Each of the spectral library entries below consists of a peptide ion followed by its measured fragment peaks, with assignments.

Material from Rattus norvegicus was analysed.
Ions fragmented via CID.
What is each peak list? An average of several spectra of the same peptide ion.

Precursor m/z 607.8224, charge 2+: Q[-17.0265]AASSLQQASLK
72.07 <33>
86.10 <90>
101.07 <17>
129.10 <27> (y1-H2O+)
130.10 <29>
136.07 <75>
147.10 <78>
157.07 <32>
173.13 <43>
183.07 <17>
201.13 <44>
226.13 <34>
227.10 <16>
229.10 <16>
242.17 <16>
254.10 <49>
260.20 <29> (y2+)
313.13 <44>
341.13 <41> (b4+)
347.23 <60> (y3+)
392.17 <63>
410.17 <29> (b5-H2O+)
418.27 <31> (y4+)
461.20 <15>
472.10 <17>
481.27 <44> (y9++)
495.23 <17>
517.30 <17>
523.23 <48> (b6-H2O+)
529.30 <16> (y5-NH3+)
546.33 <61> (y5+)
589.80 <23>
594.83 <16>
598.30 <19>
598.80 <45> (precursor-H2O++)
657.33 <27> (y6-NH3+)
674.37 <100> (y6+)
787.47 <70> (y7+)
868.40 <23> (b9+)
874.50 <77> (y8+)
Match confidence: confident, 99%

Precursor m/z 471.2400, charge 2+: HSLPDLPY
70.07 <100> (imm. P)
71.07 <4>
72.07 <4>
86.10 <47>
90.07 <4>
110.07 <14> (a1+)
111.03 <3>
120.07 <5>
129.10 <4>
133.07 <4>
182.10 <6>
188.10 <4>
189.07 <3>
197.10 <4> (a2+)
200.13 <5>
201.13 <6>
207.07 <7>
213.10 <4>
217.13 <8>
225.10 <20> (b2+)
228.13 <10>
229.13 <4>
245.20 <6>
279.13 <99> (y2+)
290.17 <7>
302.20 <7>
315.67 <4>
326.17 <7> (int(LPD))
338.17 <7>
435.23 <4> (b4+)
458.53 <7>
463.20 <4>
467.73 <9>
473.27 <5>
532.27 <5> (b5-H2O+)
538.20 <4>
550.27 <13> (b5+)
635.33 <14>
645.33 <11> (b6-H2O+)
663.33 <30> (b6+)
Match confidence: confident, 99%

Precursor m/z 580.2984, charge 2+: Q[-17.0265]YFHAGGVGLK
110.07 <100>
120.07 <46>
129.10 <33> (y1-H2O+)
130.10 <35>
136.07 <31>
147.10 <33>
209.10 <26> (int(HA))
247.10 <23> (a2+)
257.13 <27>
317.23 <22>
369.73 <28>
416.30 <11> (y4+)
530.33 <46> (y6+)
531.23 <52> (a4+)
559.23 <83> (b4+)
601.37 <54> (y7+)
630.27 <39> (b5+)
687.30 <28> (b6+)
738.43 <26> (y8+)
744.30 <44> (b7+)
815.40 <16>
843.37 <24> (b8+)
872.40 <10> (a9+)
882.33 <14>
900.40 <42> (b9+)
900.53 <21>
918.53 <9>
946.43 <15>
985.50 <16> (a10+)
1013.47 <26> (b10+)
1061.50 <10>
Match confidence: confident, 99%

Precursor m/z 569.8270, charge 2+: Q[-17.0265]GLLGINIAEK
70.07 <7>
72.07 <9>
86.10 <100> (imm. L/I)
87.10 <7>
120.07 <6>
133.07 <8>
143.10 <8>
147.10 <8>
148.13 <6>
183.13 <6>
199.17 <8>
201.07 <5>
215.13 <6>
221.17 <5>
227.17 <6>
258.13 <12>
276.17 <9> (y2+)
277.17 <7>
282.17 <5>
285.13 <7>
347.20 <11> (y3+)
367.23 <18> (a4+)
395.23 <8> (b4+)
398.27 <5>
424.23 <10>
429.27 <14> (y8++)
452.23 <27> (b5+)
453.27 <11>
460.30 <6>
461.27 <6>
481.17 <6>
553.30 <5>
565.33 <6> (b6+)
574.33 <32> (y5+)
635.23 <6>
687.40 <10> (y6+)
688.40 <14>
720.33 <7>
744.43 <53> (y7+)
857.50 <7> (y8+)
Match confidence: confident, 99%

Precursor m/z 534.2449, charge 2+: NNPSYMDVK
147.13 <7>
167.07 <5>
175.10 <5>
184.07 <23>
195.07 <14>
201.10 <7> (a2+)
212.07 <24> (b2-NH3+)
229.10 <16> (b2+)
246.20 <37>
249.10 <5>
251.13 <4>
265.10 <7>
309.13 <10>
322.17 <4>
330.13 <8>
348.17 <11>
361.20 <13> (y3+)
379.13 <5>
410.13 <12> (int(YMD))
417.17 <6>
420.20 <12> (y7++)
451.20 <6>
460.20 <9>
479.20 <8>
492.27 <15> (y4+)
497.20 <10>
514.20 <6>
517.27 <5>
548.23 <11> (a5+)
576.23 <12> (b5+)
594.23 <50>
655.30 <25> (y5+)
665.30 <8>
674.23 <12>
693.27 <11>
724.33 <7> (y6-H2O+)
742.33 <38> (y6+)
805.33 <9>
821.37 <9> (y7-H2O+)
839.40 <100> (y7+)
Match confidence: confident, 99%

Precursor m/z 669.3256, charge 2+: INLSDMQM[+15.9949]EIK
183.10 <3>
200.13 <5> (a2+)
211.13 <4>
214.17 <2>
228.13 <41> (b2+)
242.17 <3>
260.20 <3> (y2+)
275.17 <2>
315.17 <2> (int(NLS))
341.20 <12>
371.20 <3>
383.23 <5>
389.23 <4> (y3+)
410.27 <2>
411.23 <5> (b4-NH3+)
428.23 <2> (b4+)
452.23 <2>
453.23 <3>
462.23 <2>
516.37 <3>
526.27 <3> (b5-NH3+)
536.27 <7> (y4+)
581.33 <3>
645.37 <5>
646.33 <6> (y5-H2O+)
664.33 <8> (y5+)
672.40 <15>
680.37 <3>
681.40 <2>
744.40 <5>
795.37 <16> (y6+)
846.37 <8>
910.40 <41> (y7+)
933.43 <13> (y8-CH4SO+)
951.47 <5>
997.40 <100> (y8+)
1046.47 <13>
1174.50 <4> (b10-NH3+)
1224.57 <19> (y10+)
1235.50 <9>
Match confidence: confident, 99%